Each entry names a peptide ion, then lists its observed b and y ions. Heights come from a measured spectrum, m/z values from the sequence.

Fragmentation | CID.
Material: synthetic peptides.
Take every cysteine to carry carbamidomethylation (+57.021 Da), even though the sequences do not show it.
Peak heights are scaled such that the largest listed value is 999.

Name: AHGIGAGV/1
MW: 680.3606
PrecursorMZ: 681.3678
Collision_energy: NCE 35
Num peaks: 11
209.103 90 b2
246.145 20 y3
266.125 150 b3
303.166 50 y4
379.209 310 b4
416.250 120 y5
436.230 170 b5
473.272 569 y6
507.267 999 b6
564.289 589 b7
610.331 220 y7

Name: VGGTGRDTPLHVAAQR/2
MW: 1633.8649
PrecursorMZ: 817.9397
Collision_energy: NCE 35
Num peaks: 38
303.178 40 y2
315.166 20 b4
372.188 20 b5
372.685 40 b8++
374.215 40 y3
445.252 140 y4
446.262 70 y8++
477.754 30 b10++
496.785 30 y9++
528.289 180 b6
544.320 220 y5
546.283 490 b11++
554.299 20 y10++
595.817 200 b12++
631.336 190 b13++
632.349 150 y11++
643.316 999 b7
660.860 150 y12++
666.855 210 b14++
681.379 220 y6
711.384 330 y13++
730.884 220 b15++
739.895 260 y14++
744.363 190 b8
768.406 110 y15++
794.463 100 y7
841.416 20 b9
891.516 320 y8
954.500 120 b10
992.564 979 y9
1091.559 230 b11
1107.591 270 y10
1190.628 110 b12
1261.665 80 b13
1263.692 30 y11
1332.702 90 b14
1460.760 260 b15
1478.782 110 y14

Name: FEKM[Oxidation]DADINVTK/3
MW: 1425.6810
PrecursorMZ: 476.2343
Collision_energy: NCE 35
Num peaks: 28
147.113 58 y1
231.140 38 y4++
248.160 77 y2
276.628 58 b4++
277.118 192 b2
287.682 58 y5++
334.141 250 b5++
345.195 38 y6++
347.229 135 y3
369.660 557 b6++
380.714 38 y7++
405.213 77 b3
427.173 692 b7++
438.227 135 y8++
461.272 672 y4
483.715 96 b8++
511.745 58 y9++
540.737 115 b9++
552.249 135 b4
574.356 500 y5
575.792 749 y10++
590.271 115 b10++
640.314 480 y11++
667.276 96 b5
689.383 999 y6
738.313 77 b6
760.420 77 y7
853.340 154 b7

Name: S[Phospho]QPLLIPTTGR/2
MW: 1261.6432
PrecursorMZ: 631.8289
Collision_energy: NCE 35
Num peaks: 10
296.064 60 b2
484.300 330 y9++
506.201 40 b4
531.289 999 y5
619.285 160 b5
644.373 480 y6
732.369 260 b6
757.457 100 y7
870.541 30 y8
967.594 190 y9

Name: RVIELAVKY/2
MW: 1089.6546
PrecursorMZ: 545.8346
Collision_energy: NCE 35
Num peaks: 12
182.081 20 y1
310.176 160 y2
341.716 10 b6++
409.245 30 y3
455.298 30 b8++
480.282 20 y4
498.303 60 b4
593.366 30 y5
611.388 60 b5
682.425 270 b6
781.493 999 b7
909.588 70 b8

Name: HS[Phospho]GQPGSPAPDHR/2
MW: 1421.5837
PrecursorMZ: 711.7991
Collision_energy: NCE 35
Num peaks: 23
305.065 90 b2
312.178 999 y2
362.086 20 b3
467.230 40 y9++
490.145 480 b4
524.258 150 y4
556.214 20 b11++
559.771 40 y11++
587.197 20 b5
595.295 40 y5
643.270 190 y12++
644.219 140 b6
692.347 220 y6
731.251 30 b7
779.379 30 y7
828.304 10 b8
836.401 50 y8
899.341 140 b9
933.454 679 y9
996.393 30 b10
1061.512 30 y10
1111.420 500 b11
1118.534 220 y11

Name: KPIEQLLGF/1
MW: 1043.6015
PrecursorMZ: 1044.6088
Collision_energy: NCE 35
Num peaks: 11
339.239 30 b3
449.276 20 y4
468.282 90 b4
577.334 20 y5
596.340 70 b5
706.377 30 y6
709.424 320 b6
819.461 20 y7
822.508 999 b7
879.530 400 b8
916.514 60 y8